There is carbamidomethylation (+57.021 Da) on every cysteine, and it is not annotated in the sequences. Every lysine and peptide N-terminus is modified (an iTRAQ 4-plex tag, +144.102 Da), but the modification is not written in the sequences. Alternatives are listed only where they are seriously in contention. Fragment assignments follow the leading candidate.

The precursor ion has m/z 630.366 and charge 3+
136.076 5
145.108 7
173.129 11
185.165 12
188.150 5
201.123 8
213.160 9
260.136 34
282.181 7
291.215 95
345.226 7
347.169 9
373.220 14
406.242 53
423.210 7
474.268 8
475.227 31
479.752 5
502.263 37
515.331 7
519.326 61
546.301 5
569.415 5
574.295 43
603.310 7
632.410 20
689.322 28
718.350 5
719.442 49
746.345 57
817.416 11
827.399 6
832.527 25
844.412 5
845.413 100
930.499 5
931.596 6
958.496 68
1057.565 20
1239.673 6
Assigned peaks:
m/z 145.108: tag ion
m/z 173.129: int LS-CO
m/z 185.165: int VL-CO
m/z 201.123: int LS
m/z 213.160: int VL
m/z 291.215: y1+
m/z 347.169: b2+
m/z 406.242: y2+
m/z 475.227: b3+
m/z 519.326: y3+
m/z 546.301: a4+
m/z 574.295: b4+
m/z 632.410: y4+
m/z 689.322: b5+
m/z 718.350: a6+
m/z 719.442: y5+
m/z 746.345: b6+
m/z 817.416: a7+
m/z 827.399: b7-H2O+
m/z 832.527: y6+
m/z 845.413: b7+
m/z 930.499: a8+
m/z 931.596: y7+
m/z 958.496: b8+
m/z 1057.565: b9+
m/z 1239.673: b11-H2O+
Top candidate: SDQVN(+0.98)GVLVLSLLDK
Estimated confidence: 99%
Explained intensity: 83% | Species: Mus musculus | Measured neutral mass: 1888.076 Da | Order not fixed by the main ion series: S1-D2

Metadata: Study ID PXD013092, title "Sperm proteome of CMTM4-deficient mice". organism=Mus musculus. The sample: material: sperm; itraq mix: Cmtm4 knockout and wild type. Proteins were digested with trypsin. Measurements were performed with Q Exactive as the instrument.